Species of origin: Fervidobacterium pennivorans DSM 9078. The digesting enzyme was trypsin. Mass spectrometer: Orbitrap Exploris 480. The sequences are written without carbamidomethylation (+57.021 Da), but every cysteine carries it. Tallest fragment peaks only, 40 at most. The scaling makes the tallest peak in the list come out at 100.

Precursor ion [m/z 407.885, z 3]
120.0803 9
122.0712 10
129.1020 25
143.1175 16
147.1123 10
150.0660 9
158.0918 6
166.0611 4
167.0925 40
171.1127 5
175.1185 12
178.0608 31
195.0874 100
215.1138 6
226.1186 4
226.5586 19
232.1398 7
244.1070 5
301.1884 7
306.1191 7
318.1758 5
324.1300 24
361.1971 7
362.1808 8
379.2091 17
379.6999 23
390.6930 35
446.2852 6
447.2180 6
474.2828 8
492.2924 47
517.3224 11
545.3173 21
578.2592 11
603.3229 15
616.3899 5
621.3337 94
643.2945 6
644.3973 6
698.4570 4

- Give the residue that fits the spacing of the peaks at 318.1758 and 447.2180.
  Peak-to-peak difference 129.0422; matches glutamate (E), residue mass 129.0426.

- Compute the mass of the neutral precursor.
  The neutral mass is 1220.633 Da, from (m/z − 1.00728) × 3.

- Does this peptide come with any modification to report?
  None.

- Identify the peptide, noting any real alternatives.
  RFGIAVMEGNK
Estimated probability: 99%

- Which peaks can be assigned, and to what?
  - y1-H2O, 129.1020
- b7-NH3++, 379.6999
- b5, 545.3173
- b7-H2O++, 379.2091
- y5, 578.2592
- a5, 517.3224
- y1, 147.1123
- imm F, 120.0803
- b4, 474.2828
- b3, 361.1971
- y4, 447.2180
- a4, 446.2852
- y3, 318.1758

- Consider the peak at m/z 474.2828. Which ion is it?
  The m/z 474.2828 peak is b4, meaning the first 4 residues (RFGI), charge 1+.

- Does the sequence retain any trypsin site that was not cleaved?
  Cleavage did not occur after R1; the total is 1.

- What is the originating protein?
  Glucose-1-phosphate thymidylylransferase, long form (Ferpe_1869, H9UEH5), residues 142 to 152.